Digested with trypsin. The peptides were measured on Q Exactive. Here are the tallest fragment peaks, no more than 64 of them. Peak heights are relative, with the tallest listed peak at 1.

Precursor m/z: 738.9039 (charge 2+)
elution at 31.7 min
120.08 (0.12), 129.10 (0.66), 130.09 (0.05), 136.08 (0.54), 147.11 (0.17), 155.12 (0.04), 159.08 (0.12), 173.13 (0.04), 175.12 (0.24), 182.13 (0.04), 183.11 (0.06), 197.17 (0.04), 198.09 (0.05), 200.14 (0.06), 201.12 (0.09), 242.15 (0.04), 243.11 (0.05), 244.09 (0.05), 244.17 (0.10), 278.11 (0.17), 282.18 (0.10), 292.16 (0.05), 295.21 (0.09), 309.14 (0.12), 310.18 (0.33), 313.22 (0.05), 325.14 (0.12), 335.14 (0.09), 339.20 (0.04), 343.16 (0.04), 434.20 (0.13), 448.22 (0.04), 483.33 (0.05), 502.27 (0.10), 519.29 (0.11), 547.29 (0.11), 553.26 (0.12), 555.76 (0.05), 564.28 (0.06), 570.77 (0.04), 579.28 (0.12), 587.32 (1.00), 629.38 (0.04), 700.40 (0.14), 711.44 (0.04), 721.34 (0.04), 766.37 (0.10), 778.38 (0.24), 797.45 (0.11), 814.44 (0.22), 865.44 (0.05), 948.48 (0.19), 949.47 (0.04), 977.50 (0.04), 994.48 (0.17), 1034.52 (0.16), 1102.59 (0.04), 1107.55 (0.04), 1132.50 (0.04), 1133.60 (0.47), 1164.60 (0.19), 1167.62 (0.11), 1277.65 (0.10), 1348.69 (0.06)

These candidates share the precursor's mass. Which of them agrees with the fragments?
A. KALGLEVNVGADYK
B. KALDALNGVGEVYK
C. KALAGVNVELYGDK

A, i.e. KALGLEVNVGADYK. Matched b and y ions by option: 15 for A, 9 for B and 7 for C.

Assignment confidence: very strong, 99%
Labelled peaks:
* 129.10 = y1-H2O
* 130.09 = y1-NH3
* 136.08 = immonium Y
* 147.11 = y1
* 182.13 = b2-H2O
* 183.11 = b2-NH3
* 200.14 = b2
* 242.15 = int. ALG
* 244.09 = int. GAD
* 292.16 = y2-H2O
* 295.21 = b3-H2O
* 310.18 = y2
* 313.22 = b3
* 343.16 = int. EVN
* 483.33 = b5
* 553.26 = y5
* 711.44 = b7
* 766.37 = y7
* 865.44 = y8
* 994.48 = y9
* 1107.55 = y10
* 1164.60 = y11
* 1167.62 = b12
* 1277.65 = y12
* 1348.69 = y13